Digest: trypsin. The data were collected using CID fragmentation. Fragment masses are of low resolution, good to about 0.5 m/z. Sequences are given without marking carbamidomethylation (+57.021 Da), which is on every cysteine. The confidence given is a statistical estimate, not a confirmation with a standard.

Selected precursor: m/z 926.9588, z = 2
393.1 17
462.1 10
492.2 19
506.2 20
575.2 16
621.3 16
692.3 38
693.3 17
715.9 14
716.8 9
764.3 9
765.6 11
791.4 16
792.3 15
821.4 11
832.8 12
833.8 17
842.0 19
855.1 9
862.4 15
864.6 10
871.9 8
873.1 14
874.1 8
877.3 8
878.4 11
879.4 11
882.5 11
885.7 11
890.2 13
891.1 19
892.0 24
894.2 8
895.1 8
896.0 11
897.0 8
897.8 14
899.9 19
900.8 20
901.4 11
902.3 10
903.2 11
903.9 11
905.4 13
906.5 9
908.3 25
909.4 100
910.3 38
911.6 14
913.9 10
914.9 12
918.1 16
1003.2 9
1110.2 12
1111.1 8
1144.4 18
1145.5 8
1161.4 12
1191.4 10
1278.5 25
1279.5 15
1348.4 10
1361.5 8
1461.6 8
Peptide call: AVCMISNNTAVAEVFAR 0.99
Elemental formula: C78H129N23O25S2 | Precursor mass error: +3.2 ppm | Matched intensity: 32% | Bonds covered: 11 of 16 | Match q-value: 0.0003 | Measured neutral mass: 1851.903 Da | Residues whose order the peaks leave open: A1-V2, C3-M4, F15-R17
Assigned peaks:
393.1: y3
492.2: y4
621.3: y5
692.3: y6
791.4: y7
862.4: y8
1191.4: y11
1278.5: y12
842.0: y15++
462.1: b4
575.2: b5
890.2: b8
1161.4: b11
1361.5: b13
1144.4: b11-NH3
918.1: prec-H2O++
693.3: y6 isotope
1145.5: b11-NH3 isotope
1279.5: y12 isotope